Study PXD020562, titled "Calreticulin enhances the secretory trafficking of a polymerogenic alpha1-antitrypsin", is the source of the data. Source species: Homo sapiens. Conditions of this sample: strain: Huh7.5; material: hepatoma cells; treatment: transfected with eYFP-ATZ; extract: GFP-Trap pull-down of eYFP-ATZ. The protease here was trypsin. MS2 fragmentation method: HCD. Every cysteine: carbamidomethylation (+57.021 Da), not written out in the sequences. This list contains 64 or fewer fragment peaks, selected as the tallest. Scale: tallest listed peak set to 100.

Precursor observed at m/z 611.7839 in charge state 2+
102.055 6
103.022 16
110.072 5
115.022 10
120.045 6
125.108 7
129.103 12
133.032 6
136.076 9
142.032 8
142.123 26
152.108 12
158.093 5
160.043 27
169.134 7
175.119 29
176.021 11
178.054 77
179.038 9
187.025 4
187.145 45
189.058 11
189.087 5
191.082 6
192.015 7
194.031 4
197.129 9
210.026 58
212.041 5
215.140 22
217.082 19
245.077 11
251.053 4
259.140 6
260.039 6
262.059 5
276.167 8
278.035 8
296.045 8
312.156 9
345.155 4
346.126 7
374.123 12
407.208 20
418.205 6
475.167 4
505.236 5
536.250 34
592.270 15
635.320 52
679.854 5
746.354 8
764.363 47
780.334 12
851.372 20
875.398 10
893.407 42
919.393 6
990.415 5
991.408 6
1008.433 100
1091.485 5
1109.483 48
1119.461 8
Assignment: LTDEEVEMTR
How sure: 99%
Also possible: -
PTMs: none | Molecular formula: C49H83N13O21S | Precursor error: -1.2 ppm | Share of listed intensity explained: 55% | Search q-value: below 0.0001 | Protein: Mitochondrial-processing peptidase subunit alpha (PMPCA, Q10713) | Location: 176-185 | Protein's organism: Homo sapiens | Measured neutral mass: 1221.553 Da | Stretches of unproven order: none
Annotation:
102.055 6 immonium E
103.022 16 unknown
110.072 5 unknown
115.022 10 unknown
120.045 6 unknown
125.108 7 unknown
129.103 12 unknown
133.032 6 unknown
136.076 9 unknown
142.032 8 unknown
142.123 26 unknown
152.108 12 unknown
158.093 5 y1-NH3
160.043 27 unknown
169.134 7 unknown
175.119 29 y1
176.021 11 unknown
178.054 77 unknown
179.038 9 unknown
187.025 4 unknown
187.145 45 a2
189.058 11 unknown
189.087 5 int. TD-CO
191.082 6 unknown
192.015 7 unknown
194.031 4 unknown
197.129 9 b2-H2O
210.026 58 unknown
212.041 5 unknown
215.140 22 b2
217.082 19 int. TD
245.077 11 int. DE
251.053 4 unknown
259.140 6 y2-NH3
260.039 6 unknown
262.059 5 unknown
276.167 8 y2
278.035 8 unknown
296.045 8 unknown
312.156 9 b3-H2O
345.155 4 unknown
346.126 7 int. TDE
374.123 12 int. DEE
407.208 20 y3
418.205 6 unknown
475.167 4 int. TDEE
505.236 5 unknown
536.250 34 y4
592.270 15 unknown
635.320 52 y5
679.854 5 unknown
746.354 8 y6-H2O
764.363 47 y6
780.334 12 unknown
851.372 20 unknown
875.398 10 y7-H2O
893.407 42 y7
919.393 6 unknown
990.415 5 y8-H2O
991.408 6 y8-NH3
1008.433 100 y8
1091.485 5 unknown
1109.483 48 y9
1119.461 8 unknown